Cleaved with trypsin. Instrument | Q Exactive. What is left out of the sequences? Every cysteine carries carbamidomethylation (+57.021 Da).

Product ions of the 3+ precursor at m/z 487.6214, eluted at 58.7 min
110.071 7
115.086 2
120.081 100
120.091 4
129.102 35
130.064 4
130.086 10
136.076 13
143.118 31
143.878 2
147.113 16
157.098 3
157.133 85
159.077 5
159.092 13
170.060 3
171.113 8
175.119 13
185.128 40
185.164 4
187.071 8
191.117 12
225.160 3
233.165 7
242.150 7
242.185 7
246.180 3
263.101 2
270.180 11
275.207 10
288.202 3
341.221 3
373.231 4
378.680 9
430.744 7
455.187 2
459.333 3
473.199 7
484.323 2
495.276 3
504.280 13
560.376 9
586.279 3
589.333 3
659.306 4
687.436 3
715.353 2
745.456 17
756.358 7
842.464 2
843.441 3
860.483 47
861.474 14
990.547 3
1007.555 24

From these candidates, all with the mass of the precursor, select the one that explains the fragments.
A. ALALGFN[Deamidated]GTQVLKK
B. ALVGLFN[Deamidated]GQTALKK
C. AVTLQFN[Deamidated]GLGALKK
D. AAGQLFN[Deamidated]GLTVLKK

Answer B: ALVGLFN[Deamidated]GQTALKK.

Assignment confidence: almost certain, 99%
Peak assignments: y1 +K = 147.113, y2 +K = 275.207, y4 +AL = 459.333, y5 +T = 560.376, y7 +GQ = 745.456, y7(2+) = 373.231, y8 +N[Deamidated] = 860.483, y8(2+) = 430.744, y9 +F = 1007.555, y9(2+) = 504.280, y11(2+) +GL = 589.333, b2 +AL = 185.128, b4 +VG = 341.221, y1-H2O = 129.102, y1-NH3 = 130.086, y8-H2O = 842.464, y9-H2O(2+) = 495.276, a2 = 157.133, internal-GL-CO = 143.118, internal-VG = 157.098, internal-GL = 171.113, internal-LK = 242.185, internal-FN[Deamidated] = 263.101, internal-LVG = 270.180, F immonium = 120.081